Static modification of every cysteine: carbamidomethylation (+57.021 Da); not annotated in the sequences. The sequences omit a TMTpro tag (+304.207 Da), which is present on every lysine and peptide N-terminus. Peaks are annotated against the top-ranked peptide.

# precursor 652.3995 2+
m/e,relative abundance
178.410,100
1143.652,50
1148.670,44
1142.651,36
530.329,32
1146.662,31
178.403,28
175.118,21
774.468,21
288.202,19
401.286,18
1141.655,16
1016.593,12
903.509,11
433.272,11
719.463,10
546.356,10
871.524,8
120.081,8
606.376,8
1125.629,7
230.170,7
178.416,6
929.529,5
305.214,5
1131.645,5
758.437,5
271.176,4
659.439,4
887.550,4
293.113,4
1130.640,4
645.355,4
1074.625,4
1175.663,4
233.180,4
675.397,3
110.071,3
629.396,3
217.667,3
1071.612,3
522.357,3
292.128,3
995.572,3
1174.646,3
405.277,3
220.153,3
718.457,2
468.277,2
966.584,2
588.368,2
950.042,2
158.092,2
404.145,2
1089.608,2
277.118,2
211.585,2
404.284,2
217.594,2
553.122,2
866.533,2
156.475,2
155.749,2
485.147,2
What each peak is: 175.118 (y1) | 288.202 (y2) | 530.329 (y4) | 645.355 (y5) | 758.437 (y6) | 871.524 (y7) | 433.272 (b1) | 546.356 (b2) | 659.439 (b3) | 774.468 (b4) | 887.550 (b5) | 1016.593 (b6) | 158.092 (y1-NH3) | 271.176 (y2-NH3) | 405.277 (a1) | 305.214 (cleaved tag)
Best match: QLLDLELR (confidence 95%)
PTMs: only the fixed ones; Chemical formula: C52[13C]7H103N13[15N]2O17; Bond coverage: 7 of 7; Source protein: Cysteine sulfinic acid decarboxylase (CSAD, Q9Y600); Location: 54-61; Measured neutral mass: 1302.784 Da; Residues whose order the peaks leave open: none

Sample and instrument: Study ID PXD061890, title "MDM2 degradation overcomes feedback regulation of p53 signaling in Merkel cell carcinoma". Source species: Homo sapiens. Protein cleavage by trypsin. The peptide ions were fragmented by HCD; the mass spectrometer was Orbitrap Fusion Lumos.